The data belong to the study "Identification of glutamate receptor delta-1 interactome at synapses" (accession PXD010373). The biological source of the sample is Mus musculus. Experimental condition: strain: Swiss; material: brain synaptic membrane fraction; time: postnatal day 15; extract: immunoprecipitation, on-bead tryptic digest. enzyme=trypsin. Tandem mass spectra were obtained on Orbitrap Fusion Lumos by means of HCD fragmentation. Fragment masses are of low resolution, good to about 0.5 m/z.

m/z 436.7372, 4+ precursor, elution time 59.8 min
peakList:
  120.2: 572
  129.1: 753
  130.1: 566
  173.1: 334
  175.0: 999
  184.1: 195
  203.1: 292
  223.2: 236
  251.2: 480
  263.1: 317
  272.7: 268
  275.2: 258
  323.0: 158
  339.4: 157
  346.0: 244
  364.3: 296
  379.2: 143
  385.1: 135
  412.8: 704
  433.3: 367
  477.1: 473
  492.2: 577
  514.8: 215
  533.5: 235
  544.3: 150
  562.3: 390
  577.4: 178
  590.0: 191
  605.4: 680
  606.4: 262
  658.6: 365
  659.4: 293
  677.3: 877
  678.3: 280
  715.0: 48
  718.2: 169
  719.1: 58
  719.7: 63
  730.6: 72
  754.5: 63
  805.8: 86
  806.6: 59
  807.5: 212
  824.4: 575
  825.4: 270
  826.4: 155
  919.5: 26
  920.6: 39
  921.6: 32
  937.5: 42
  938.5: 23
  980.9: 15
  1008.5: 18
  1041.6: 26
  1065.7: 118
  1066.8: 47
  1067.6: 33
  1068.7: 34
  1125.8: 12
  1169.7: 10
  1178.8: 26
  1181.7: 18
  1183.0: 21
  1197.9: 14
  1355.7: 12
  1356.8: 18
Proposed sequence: DSIIHIGAIFDESAKK [almost certain, 99%]
Precursor mass error: -0.3 ppm; Matched intensity: 57%; Backbone bonds with an ion: 11 of 15; Protein match: Glutamate receptor ionotropic, delta-2 (Grid2, Q61625); Taxon: Mus musculus; Precursor neutral mass: 1742.920 Da; Specificity: one end was not made by the enzyme
Peaks accounted for:
  120.2 imm F
  129.1 y1-H2O
  175.0 a2
  203.1 b2
  275.2 y2
  339.4 y6++
  412.8 y7++
  433.3 y4
  477.1 y13+++
  514.8 y14+++
  533.5 y10++ or b15+++
  544.3 y5-H2O
  562.3 y5
  590.0 y11++
  658.6 y12++
  677.3 y6
  678.3 y6 M+1
  715.0 y13++
  807.5 b8
  824.4 y7
  825.4 y7 M+1
  919.5 y8-H2O
  920.6 b9
  937.5 y8
  938.5 y8 M+1
  1008.5 y9
  1178.8 y11